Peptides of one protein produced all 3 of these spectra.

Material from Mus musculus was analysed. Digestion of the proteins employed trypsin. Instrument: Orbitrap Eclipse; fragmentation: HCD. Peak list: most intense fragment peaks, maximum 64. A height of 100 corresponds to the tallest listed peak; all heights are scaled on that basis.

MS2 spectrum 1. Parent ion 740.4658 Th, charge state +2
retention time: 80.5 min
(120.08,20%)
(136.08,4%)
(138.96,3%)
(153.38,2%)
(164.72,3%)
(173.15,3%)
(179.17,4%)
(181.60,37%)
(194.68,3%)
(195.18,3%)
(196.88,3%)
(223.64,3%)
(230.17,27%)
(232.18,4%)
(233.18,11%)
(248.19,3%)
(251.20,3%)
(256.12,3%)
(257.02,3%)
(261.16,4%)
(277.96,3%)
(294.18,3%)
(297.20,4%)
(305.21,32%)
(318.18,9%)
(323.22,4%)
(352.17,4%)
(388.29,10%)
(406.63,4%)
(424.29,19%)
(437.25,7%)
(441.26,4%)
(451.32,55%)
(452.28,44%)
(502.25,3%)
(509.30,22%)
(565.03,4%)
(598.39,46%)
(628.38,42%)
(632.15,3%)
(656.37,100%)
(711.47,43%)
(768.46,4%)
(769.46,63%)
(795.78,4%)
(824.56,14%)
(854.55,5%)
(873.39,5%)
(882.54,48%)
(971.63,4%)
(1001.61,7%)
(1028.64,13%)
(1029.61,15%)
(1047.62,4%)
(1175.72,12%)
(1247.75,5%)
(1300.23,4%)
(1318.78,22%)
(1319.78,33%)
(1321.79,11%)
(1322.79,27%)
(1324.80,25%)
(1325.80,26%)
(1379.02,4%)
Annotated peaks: 451.32 y(1) +K[+304.2071], 598.39 y(2) +F, 711.47 y(3) +L, 824.56 y(4) +I, 971.63 y(5) +F, 1028.64 y(6) +G, 452.28 b(1) +[+304.2071]-F, 509.30 b(2) +G, 656.37 b(3) +F, 769.46 b(4) +I, 882.54 b(5) +L, 1029.61 b(6) +F, 424.29 a(1), 628.38 a(3), 854.55 a(5), 1001.61 a(6), 261.16 internal FI, 318.18 internal GFI, 120.08 imm. F, 305.21 cleaved tag
Best match: [+304.2071]-FGFILFK[+304.2071] - near certain

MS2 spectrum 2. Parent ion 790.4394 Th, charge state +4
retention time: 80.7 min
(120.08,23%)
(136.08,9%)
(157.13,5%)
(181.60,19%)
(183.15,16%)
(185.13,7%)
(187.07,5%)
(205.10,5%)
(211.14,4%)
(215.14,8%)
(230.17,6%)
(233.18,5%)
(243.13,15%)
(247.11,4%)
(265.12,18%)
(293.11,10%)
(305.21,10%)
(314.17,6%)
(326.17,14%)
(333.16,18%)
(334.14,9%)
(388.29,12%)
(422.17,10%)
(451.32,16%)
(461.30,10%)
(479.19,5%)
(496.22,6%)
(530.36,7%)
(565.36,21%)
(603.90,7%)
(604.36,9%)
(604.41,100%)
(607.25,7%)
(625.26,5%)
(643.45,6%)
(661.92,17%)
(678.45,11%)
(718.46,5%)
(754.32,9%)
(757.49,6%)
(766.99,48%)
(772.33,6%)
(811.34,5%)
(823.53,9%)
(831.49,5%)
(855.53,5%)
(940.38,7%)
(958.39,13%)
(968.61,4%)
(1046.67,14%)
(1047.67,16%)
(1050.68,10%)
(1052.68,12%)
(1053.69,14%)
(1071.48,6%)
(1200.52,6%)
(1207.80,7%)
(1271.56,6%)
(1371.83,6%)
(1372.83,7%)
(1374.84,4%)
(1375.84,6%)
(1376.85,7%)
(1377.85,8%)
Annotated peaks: 451.32 y(1) +K[+304.2071], 565.36 y(2) +N, 678.45 y(3) +L, 1207.80 y(5) +PK[+304.2071], 604.41 y(5)++, 661.92 y(6)++ +D, 718.46 y(7)++ +I, 766.99 y(8)++ +P, 823.53 y(9)++ +L, 293.11 b(2) +EY, 625.26 b(5) +FGQ, 772.33 b(6) +F, 958.39 b(8) +GE, 1071.48 b(9) +I, 1200.52 b(10) +E, 1271.56 b(11) +A, 422.17 b(3)-H2O, 479.19 b(4)-H2O, 607.25 b(5)-H2O, 754.32 b(6)-H2O, 811.34 b(7)-H2O, 940.38 b(8)-H2O, 265.12 a(2), 157.13 internal AI-CO, 183.15 internal LP-CO, 185.13 internal AI, 187.07 internal GE, 205.10 internal FG, 211.14 internal LP, 215.14 internal EI-CO, 243.13 internal EI, 314.17 internal IEA, 326.17 internal PID, 333.16 internal FGQ, 334.14 internal FGE, 496.22 internal YFGQ, 530.36 internal PK[+304.2071], 643.45 internal PK[+304.2071]L, 757.49 internal PK[+304.2071]LN, 855.53 internal PIDPK[+304.2071], 968.61 internal PIDPK[+304.2071]L, 120.08 imm. F, 136.08 imm. Y, 305.21 cleaved tag
Best match: EYFGQFGEIEAIELPIDPK[+304.2071]LNK[+304.2071] - near certain

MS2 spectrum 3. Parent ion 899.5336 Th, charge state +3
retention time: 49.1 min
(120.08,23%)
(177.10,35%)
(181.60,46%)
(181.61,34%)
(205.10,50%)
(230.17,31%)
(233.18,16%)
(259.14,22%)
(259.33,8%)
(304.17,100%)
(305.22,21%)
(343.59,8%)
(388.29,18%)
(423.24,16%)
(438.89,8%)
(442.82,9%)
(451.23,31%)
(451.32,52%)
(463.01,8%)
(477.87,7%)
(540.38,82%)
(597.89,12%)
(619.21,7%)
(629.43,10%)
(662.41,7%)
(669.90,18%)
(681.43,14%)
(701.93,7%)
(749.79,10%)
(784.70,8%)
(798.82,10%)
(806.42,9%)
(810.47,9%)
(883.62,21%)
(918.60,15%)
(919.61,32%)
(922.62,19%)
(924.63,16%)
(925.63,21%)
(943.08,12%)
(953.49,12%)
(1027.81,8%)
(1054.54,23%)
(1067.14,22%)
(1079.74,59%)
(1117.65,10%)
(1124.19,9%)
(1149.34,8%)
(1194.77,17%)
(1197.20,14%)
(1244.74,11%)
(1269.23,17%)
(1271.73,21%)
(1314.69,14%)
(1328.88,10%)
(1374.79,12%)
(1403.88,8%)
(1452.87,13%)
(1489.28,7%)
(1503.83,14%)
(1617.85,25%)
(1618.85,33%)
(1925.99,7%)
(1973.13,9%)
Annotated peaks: 451.32 y(1) +K[+304.2071], 883.62 y(2) +K[+304.2071], 1079.74 y(4) +PV, 540.38 y(4)++, 1194.77 y(5) +D, 597.89 y(5)++, 662.41 y(6)++ +E, 1452.87 y(7) +E, 943.08 y(8)++ +K[+304.2071], 1067.14 y(10)++ +TF, 205.10 b(2) +GF, 304.17 b(3) +V, 451.23 b(4) +F, 1244.74 b(8), 1617.85 b(11) +EED, 177.10 a(2), 423.24 a(4), 629.43 internal PVK[+304.2071], 681.43 internal TFK[+304.2071], 806.42 internal K[+304.2071]EED, 810.47 internal TFK[+304.2071]E, 120.08 imm. F, 305.22 cleaved tag, 1618.85 b(11) isotope
Best match: GFVFITFK[+304.2071]EEDPVK[+304.2071]K[+304.2071] - near certain

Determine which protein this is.
Heterogeneous nuclear ribonucleoprotein A/B (Hnrnpab, Q99020).

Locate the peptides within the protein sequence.
FGFILFK (118-124), EYFGQFGEIEAIELPIDPKLNK (177-198), GFVFITFKEEDPVKK (201-215).

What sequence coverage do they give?
44 of its 285 residues (15%).